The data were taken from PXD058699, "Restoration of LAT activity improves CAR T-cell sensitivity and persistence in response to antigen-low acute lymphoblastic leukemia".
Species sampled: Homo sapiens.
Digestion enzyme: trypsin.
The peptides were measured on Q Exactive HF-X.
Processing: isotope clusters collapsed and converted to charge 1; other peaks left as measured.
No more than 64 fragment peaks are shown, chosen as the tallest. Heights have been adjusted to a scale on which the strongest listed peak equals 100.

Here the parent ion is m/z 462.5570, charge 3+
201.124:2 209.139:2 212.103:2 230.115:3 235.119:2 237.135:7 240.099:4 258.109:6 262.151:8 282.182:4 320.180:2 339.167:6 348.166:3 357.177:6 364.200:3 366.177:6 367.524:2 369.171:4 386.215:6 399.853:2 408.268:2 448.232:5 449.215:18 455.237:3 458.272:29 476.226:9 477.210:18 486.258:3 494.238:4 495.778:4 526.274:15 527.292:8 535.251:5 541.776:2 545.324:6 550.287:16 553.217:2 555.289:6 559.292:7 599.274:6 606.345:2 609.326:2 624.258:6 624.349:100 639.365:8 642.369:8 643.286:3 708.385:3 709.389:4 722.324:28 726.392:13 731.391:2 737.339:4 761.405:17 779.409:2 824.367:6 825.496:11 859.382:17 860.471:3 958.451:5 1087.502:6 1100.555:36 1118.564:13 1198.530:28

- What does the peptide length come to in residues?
  Number of residues: 12.

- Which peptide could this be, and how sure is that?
  AVQEVHPS(+79.97)PVSR
Estimated probability: 99%

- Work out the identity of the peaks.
  624.349 is y6-H3PO4 | 458.272 is y4 | 1198.530 is y10-NH3 | 722.324 is y6 | 859.382 is y7 | 262.151 is y2 | 559.292 is y10-H3PO4(2+) | 237.135 is int(VH) | 599.274 is y10-H2O(2+) | 258.109 is int(QE) | 357.177 is int(VQE) | 366.177 is int(EVH) | 1087.502 is y9 | 339.167 is int(VQE-H2O) | 535.251 is y9-H2O(2+) | 958.451 is y8 | 494.238 is int(QEVH) | 240.099 is int(QE-H2O) | 348.166 is int(EVH-H2O) | 230.115 is int(QE-CO) | 860.471 is y8-H3PO4 | 209.139 is int(VH-CO) | 235.119 is int(HP)

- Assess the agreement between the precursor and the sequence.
  A theoretical m/z of 462.5573 puts the error at -0.6 ppm.

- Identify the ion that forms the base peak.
  m/z 624.349 is y6-H3PO4: the last 6 residues (PSPVSR), charge 1+ after loss of phosphoric acid.